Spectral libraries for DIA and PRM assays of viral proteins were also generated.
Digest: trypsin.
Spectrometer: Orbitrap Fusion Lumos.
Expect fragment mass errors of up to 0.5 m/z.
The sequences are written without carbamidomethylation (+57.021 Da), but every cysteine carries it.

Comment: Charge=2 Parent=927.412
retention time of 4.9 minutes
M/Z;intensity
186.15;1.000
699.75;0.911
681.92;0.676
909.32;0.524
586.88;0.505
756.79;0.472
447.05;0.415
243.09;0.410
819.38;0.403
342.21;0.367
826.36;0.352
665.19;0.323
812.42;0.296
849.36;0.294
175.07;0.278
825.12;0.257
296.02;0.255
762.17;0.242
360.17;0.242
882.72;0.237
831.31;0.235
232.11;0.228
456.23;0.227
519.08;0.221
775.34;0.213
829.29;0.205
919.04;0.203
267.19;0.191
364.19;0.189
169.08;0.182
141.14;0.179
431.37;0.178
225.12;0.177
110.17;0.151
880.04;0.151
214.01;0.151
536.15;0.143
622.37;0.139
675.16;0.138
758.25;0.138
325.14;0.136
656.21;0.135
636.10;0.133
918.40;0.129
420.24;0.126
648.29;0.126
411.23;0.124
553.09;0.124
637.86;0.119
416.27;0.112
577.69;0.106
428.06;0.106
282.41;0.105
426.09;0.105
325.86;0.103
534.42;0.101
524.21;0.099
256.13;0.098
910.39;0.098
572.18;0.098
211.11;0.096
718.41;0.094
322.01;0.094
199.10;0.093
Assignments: 175.07 y1 +R, 232.11 y2 +G, 360.17 y3 +Q, 447.05 y4 +S, 849.36 y7 +SWE, 586.88 y10++ +HGE, 699.75 y12++ +PE, 756.79 y13++ +N, 214.01 b2 +NV, 456.23 b4 +QN, 819.38 b7 +PEH, 325.14 b3-NH3, 536.15 b5-NH3, 665.19 b6-NH3, 186.15 a2, 342.21 b3 or y3-H2O, 918.40 prec-H2O++, 110.17 imm(H)
Rank 1: NVQNPEHGESWESQGR
Chance of being right: 99%
PTMs: none
Backbone bonds with an ion: 10 of 15
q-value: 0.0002
Precursor neutral mass: 1852.809 Da
Stretches of unproven order: N1-V2, P5-E6, G8-E9, S10-E12